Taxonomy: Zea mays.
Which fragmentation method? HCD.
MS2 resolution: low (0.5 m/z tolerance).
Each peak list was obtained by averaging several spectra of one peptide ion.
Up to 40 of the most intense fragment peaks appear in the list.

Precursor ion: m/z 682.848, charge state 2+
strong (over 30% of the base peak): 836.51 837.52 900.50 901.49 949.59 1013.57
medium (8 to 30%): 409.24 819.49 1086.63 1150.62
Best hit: TLHLYTLNM[Oxidation]DK (0.90)
PTMs: oxidation on M9
Chemical formula: C60H97N15O19S
Theoretical neutral mass: 1363.6806 Da
Intensity explained: 56%
Bond coverage: 4 of 10
From protein: Methylenetetrahydrofolate reductase (NADH) 1 (Q9SE94)
Protein positions: 281-291
Organism: Zea mays
Annotation: 409.24 (y3), 900.50 (y7), 901.49 (y7 iso1), 1013.57 (y8), 1086.63 (b9-NH3), 1150.62 (y9)